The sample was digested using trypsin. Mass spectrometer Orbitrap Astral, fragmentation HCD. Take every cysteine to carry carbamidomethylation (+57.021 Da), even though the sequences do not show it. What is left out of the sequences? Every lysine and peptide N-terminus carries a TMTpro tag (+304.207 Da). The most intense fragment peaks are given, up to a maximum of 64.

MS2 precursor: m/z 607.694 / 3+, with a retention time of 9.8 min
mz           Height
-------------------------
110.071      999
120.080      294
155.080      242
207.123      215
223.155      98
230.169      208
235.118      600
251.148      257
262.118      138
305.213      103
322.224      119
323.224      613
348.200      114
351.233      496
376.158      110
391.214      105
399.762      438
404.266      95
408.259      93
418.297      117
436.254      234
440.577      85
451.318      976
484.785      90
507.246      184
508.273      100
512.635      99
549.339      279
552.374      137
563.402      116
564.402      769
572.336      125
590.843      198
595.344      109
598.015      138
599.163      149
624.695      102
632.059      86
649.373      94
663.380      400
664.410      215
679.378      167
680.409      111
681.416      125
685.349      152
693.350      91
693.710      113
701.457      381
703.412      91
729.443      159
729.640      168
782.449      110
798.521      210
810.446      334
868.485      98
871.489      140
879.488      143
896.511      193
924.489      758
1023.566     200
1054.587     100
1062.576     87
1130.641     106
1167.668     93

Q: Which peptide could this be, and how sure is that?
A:
1. MLNFNVPHIK [very high]

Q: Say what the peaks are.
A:
- 110.071: imm H
- 120.080: imm F
- 207.123: internal PH-28
- 223.155: internal HI-28
- 235.118: internal PH
- 251.148: internal HI
- 262.118: internal NF
- 305.213: tag ion
- 348.200: internal PHI
- 351.233: y3^2
- 376.158: internal NFN
- 399.762: y4^2
- 408.259: a1
- 436.254: b1
- 451.318: y1
- 549.339: b2
- 564.402: y2
- 663.380: b3
- 701.457: y3
- 782.449: a4
- 798.521: y4
- 810.446: b4
- 924.489: b5
- 1023.566: b6

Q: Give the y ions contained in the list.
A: y1, y2, y3 and y4.

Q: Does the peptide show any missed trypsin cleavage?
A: Count: 0.

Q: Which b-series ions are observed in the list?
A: b1, b2, b3, b4, b5 and b6.

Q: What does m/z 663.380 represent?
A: That's b3 at m/z 663.380, in other words the first 3 residues (MLN), charge 1+.